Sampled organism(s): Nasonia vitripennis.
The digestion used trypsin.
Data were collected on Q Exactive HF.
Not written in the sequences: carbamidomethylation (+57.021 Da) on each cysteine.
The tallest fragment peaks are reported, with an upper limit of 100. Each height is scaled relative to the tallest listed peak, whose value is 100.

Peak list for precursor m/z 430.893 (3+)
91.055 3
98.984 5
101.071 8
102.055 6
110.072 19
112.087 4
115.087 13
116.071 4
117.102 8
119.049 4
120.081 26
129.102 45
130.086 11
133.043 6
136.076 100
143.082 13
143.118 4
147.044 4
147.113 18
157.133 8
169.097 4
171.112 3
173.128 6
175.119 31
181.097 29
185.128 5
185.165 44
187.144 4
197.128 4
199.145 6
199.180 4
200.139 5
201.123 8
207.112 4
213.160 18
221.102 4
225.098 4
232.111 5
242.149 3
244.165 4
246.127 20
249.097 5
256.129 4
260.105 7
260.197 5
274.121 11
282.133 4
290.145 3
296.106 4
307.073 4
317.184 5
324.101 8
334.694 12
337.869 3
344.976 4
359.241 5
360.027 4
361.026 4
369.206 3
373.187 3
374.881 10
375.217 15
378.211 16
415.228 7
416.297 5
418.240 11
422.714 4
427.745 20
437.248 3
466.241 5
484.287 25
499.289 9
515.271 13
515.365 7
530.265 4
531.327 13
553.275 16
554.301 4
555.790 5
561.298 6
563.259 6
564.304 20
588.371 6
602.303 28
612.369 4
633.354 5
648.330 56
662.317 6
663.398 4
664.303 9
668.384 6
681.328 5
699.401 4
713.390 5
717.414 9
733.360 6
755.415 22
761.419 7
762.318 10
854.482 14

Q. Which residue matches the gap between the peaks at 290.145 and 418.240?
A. The gap equals 128.095 and corresponds to lysine (K), which has a residue mass of 128.095.

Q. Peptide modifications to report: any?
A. No, none.

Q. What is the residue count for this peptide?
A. 10 amino acid residues.

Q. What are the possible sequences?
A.
1) YCIVSHLKDR (confident, 99%)

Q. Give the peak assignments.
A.
  136.076 immonium Y
  175.119 y1
  484.287 y8++
  755.415 y6
  564.304 y9++
  427.745 y7++
  110.072 immonium H
  378.211 y6++
  854.482 y7
  531.327 y4
  334.694 y5++
  418.240 y3
  324.101 b2
  133.043 immonium C(cam)
  668.384 y5
  555.790 y9-NH3++
  296.106 a2
  112.087 immonium R-NH3
  437.248 int(IVSH)
  290.145 y2
  369.206 y6-H2O++
  373.187 int(CIV)
Likely also present: KQELLQSYQR (3+), giving y3 466.241, b4 499.289, y4 553.275, b5 612.369, y5 681.328